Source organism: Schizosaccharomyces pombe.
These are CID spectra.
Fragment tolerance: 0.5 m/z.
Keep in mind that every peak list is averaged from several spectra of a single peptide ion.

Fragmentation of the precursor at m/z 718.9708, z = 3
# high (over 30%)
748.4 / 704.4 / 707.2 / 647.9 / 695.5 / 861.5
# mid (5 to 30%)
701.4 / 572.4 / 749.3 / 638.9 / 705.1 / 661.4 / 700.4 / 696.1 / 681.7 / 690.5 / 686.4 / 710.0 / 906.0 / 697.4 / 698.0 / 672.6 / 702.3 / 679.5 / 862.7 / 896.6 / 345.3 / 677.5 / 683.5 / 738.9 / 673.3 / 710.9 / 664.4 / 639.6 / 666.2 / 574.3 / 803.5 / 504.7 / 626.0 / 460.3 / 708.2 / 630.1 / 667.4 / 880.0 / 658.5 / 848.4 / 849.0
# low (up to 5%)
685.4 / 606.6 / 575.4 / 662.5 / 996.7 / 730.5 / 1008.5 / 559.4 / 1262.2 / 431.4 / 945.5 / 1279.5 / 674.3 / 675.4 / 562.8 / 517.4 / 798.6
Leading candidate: KDSLDDEDDNM(ox)ISSNDPTK
How sure: confident, 99%
PTMs: oxidation on M11; Elemental formula: C84H135N23O41S; Theoretical neutral mass: 2153.8907 Da; Matched intensity: 48%; Cleavages seen: 9 of 18; Protein match: Uncharacterized protein PB2B4.07 (SPAPB2B4.07, Q9HDW4); Position in protein: 128-146; Species: Schizosaccharomyces pombe
Assignments: y_3 345.3, y_8(2+) 431.4, y_4 460.3, y_9(2+) 504.7, b_9(2+) 517.4, b_5 559.4, b_11-H2O(2+) 638.9, b_11(2+) 647.9, y_6 661.4, y_6 M+1 662.5, b_12-H2O(2+) 695.5, b_12(2+) 704.4, y_7 748.4, y_7 M+1 749.3, b_7 803.5, b_15(2+) 848.4, y_8 861.5, b_16(2+) 906.0, y_9 1008.5